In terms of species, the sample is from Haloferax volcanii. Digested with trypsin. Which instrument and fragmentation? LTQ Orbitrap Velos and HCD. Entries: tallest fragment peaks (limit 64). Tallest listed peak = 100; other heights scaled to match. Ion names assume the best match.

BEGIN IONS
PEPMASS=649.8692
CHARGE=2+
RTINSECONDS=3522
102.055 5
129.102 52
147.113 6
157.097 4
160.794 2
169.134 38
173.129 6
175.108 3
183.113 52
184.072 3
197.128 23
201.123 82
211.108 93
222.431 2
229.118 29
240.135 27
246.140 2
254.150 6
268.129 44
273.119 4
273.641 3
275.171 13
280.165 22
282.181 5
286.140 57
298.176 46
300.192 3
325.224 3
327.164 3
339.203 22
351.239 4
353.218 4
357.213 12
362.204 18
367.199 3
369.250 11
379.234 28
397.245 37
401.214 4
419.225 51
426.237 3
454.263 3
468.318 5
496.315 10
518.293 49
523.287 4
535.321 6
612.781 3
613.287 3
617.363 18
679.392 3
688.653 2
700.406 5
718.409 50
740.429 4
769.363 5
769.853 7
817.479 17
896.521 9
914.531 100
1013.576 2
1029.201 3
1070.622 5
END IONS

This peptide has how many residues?
It contains 14 residues.

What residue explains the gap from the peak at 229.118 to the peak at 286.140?
It works out to 57.022, which fits glycine (G) (residue mass 57.021).

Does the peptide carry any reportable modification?
Negative.

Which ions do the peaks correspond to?
m/z 102.055: a1
m/z 129.102: y1-H2O
m/z 147.113: y1
m/z 157.097: internal VG
m/z 169.134: internal VP-CO
m/z 197.128: internal VP
m/z 201.123: a2
m/z 211.108: b2-H2O
m/z 229.118: b2
m/z 254.150: internal GVP
m/z 268.129: b3-H2O
m/z 273.119: internal GSGA
m/z 275.171: y3
m/z 280.165: internal PVT-H2O
m/z 282.181: internal VTV-H2O
m/z 286.140: b3
m/z 298.176: internal PVT
m/z 300.192: internal VTV
m/z 353.218: internal VGVP
m/z 357.213: internal TVVG
m/z 362.204: y4
m/z 367.199: b4-H2O
m/z 397.245: internal VPVT
m/z 401.214: y5-H2O
m/z 419.225: y5
m/z 496.315: internal PVTVV
m/z 518.293: y6
m/z 617.363: y7
m/z 700.406: y8-H2O
m/z 718.409: y8
m/z 817.479: y9
m/z 896.521: y10-H2O
m/z 914.531: y10
m/z 1070.622: y12

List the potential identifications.
- EVGVPVTVVGSGAK 99%

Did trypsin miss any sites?
It has none.